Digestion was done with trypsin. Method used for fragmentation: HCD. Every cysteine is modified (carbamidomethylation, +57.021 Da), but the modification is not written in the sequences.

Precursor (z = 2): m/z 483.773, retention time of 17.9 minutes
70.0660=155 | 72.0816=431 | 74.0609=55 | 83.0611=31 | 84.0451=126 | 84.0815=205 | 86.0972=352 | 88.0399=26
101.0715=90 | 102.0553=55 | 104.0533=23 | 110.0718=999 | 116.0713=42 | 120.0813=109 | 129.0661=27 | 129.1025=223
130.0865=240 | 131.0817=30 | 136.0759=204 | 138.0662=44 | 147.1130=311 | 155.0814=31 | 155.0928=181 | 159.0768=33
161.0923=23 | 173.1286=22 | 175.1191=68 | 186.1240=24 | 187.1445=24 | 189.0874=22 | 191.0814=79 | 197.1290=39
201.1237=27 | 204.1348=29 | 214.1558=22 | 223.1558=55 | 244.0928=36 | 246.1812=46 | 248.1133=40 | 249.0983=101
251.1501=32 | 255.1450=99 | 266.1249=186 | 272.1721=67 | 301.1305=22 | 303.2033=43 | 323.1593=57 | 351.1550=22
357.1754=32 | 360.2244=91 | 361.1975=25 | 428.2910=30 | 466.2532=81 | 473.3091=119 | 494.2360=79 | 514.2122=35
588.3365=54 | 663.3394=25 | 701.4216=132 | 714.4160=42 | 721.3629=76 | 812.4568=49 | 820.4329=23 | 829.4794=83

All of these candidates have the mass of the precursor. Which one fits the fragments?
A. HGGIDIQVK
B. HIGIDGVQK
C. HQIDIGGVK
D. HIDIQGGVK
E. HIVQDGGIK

Result: C, HQIDIGGVK. Matched b and y fragment ions: 5 for A, 4 for B, 12 for C, 8 for D and 4 for E.

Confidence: secure
Explained peaks:
y(1)	147.11
y(2)	246.18
y(3)	303.20
y(4)	360.22
y(5)	473.31
y(6)	588.34
y(7)	701.42
y(8)	829.48
b(2)	266.12
b(4)	494.24
b(7)	721.36
b(8)	820.43
y(1)-H2O	129.10
y(1)-NH3	130.09
y(8)-NH3	812.46
b(2)-H2O	248.11
b(2)-NH3	249.10
b(3)-H2O	361.20
internal-QID	357.18
imm(V)	72.08
imm(Q-NH3)	84.05
imm(K-NH3)	84.08
imm(L/I)	86.10
imm(D)	88.04
imm(Q)	101.07
imm(H)	110.07